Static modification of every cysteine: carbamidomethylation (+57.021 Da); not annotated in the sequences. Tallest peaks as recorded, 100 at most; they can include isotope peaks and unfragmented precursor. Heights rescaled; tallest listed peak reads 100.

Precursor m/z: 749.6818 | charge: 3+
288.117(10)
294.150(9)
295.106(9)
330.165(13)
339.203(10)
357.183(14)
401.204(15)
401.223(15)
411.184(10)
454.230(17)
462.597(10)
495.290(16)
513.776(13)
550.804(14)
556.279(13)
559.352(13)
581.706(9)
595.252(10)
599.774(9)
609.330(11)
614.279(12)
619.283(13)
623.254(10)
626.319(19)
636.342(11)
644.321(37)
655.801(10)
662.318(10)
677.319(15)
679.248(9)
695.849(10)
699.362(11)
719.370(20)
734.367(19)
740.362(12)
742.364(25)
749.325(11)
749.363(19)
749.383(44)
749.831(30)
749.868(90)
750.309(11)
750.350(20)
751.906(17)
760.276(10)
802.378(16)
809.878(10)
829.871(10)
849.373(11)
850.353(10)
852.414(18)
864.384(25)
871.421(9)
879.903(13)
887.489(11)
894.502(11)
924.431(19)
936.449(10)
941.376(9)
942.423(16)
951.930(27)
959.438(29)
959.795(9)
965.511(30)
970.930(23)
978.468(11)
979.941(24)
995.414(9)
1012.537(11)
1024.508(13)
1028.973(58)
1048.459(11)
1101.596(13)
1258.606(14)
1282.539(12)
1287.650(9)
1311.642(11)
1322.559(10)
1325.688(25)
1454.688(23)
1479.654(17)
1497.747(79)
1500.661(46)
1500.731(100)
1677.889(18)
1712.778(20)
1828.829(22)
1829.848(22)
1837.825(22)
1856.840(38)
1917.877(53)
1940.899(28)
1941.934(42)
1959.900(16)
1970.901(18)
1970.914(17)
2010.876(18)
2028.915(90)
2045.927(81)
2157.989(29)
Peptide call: SLEANNGHDGTWIAHPGLADTA
Conf.: good, 90%
Mods: none
Elemental formula: C96H143N29O34
Precursor error: -5.2 ppm
Share of listed intensity explained: 26%
Cleavages seen: 10 of 21
Observed mass: 2246.024 Da
Specificity: one end was not made by the enzyme
Order not shown by the fragments: S1-E3, G7-G10, T11-W12, A14-H15, P16-A19
Labelled peaks: 288.12 [y3-18]; 330.17 [b3]; 339.20 [internal-PGLA]; 401.20 [b4]; 454.23 [internal-PGLAD]; 626.32 [y7-18]; 644.32 [y7]; 802.38 [b15^2+]; 809.88 [y16^2+]; 852.41 [y9]; 959.44 [y19^2+]; 965.51 [y10]; 995.41 [b10]; 1028.97 [b20^2+]; 1282.54 [b12]; 1828.83 [y18-18]; 1917.88 [y19]; 1941.93 [b19]; 2028.92 [y20-18]; 2157.99 [b21]

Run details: Species in the dataset: Saccharomyces cerevisiae and Escherichia coli str. K-12 substr. W3110. Sample details: extract: newly synthesised protein eluate (amino acid-blocked streptavidin beads). The protein sample was treated with trypsin for digestion. Mass spectrometer: Bruker Daltonics timsTOF series.